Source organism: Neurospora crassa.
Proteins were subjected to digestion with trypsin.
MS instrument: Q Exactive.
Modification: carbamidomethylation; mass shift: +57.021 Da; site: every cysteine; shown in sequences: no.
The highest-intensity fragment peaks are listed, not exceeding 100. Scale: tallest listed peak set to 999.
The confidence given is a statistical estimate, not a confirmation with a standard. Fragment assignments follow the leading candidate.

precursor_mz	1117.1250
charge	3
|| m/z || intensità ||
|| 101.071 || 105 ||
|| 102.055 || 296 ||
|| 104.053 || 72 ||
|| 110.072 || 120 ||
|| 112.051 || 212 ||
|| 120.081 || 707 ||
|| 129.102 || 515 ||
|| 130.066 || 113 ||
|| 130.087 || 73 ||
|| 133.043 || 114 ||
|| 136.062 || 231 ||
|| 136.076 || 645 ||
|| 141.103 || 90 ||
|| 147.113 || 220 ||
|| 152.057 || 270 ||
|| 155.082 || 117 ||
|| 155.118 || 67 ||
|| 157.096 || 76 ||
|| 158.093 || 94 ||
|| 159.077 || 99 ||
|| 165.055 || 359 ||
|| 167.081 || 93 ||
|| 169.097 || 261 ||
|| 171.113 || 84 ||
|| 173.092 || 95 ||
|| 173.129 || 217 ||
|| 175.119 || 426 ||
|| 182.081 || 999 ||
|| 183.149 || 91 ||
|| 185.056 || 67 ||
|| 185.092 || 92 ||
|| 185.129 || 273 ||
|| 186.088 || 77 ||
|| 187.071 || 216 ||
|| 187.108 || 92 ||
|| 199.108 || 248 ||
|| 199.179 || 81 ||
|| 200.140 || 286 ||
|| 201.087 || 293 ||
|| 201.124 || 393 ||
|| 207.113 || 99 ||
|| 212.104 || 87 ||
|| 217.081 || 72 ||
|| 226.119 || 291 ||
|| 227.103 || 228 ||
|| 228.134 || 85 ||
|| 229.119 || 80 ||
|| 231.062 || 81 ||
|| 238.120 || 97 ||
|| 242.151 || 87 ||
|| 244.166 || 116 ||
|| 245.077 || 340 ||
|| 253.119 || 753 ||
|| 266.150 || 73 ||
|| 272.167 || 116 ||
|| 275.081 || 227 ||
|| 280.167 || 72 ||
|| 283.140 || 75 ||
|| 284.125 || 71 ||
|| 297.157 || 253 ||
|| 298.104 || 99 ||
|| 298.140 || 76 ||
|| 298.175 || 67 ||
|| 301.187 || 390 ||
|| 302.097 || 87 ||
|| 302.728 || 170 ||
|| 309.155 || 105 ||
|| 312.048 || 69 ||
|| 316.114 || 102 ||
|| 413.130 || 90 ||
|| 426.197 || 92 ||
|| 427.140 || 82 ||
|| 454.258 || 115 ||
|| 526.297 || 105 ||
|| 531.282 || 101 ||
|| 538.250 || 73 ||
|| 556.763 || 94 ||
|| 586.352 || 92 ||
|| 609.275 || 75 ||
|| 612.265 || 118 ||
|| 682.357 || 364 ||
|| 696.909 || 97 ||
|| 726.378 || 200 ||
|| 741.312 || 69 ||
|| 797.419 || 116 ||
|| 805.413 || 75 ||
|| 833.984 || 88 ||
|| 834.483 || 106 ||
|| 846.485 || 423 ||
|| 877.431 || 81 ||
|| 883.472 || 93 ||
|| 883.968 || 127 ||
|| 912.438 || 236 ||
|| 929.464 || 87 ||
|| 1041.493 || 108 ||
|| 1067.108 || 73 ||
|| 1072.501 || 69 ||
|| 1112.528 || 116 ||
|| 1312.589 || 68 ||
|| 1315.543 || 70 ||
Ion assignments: 182.08 = y1 +Y; 253.12 = y2 +A; 200.14 = b2 +KA; 301.19 = b3 +T; 228.13 = b5++ +PG; 526.30 = b6 +A; 726.38 = b8 +AE; 797.42 = b9 +A; 912.44 = b10 +D; 1041.49 = b11 +E; 1112.53 = b12 +A; 556.76 = b12++; 1312.59 = b14 +EA; 226.12 = int(PGA); 297.16 = int(PGAA); 298.10 = int(EAD-H2O); 302.10 = int(ADD); 316.11 = int(EAD); 426.20 = int(PGAAE); 102.06 = immonium E; 120.08 = immonium F; 133.04 = immonium C(cam); 136.08 = immonium Y
Best match: KATPGAAEADEAEADDEEGEDLCNCTFSLAY 0.90
Elemental formula: C137H205N35O59S2; Share of listed intensity explained: 36%; Cleavages seen: 12 of 30; Organism: Neurospora crassa; Precursor neutral mass: 3348.353 Da; Termini: one end was not made by the enzyme; Residues the ladder does not order: K1-A2, P4-G5, A7-E8, E13-A14, D15-L29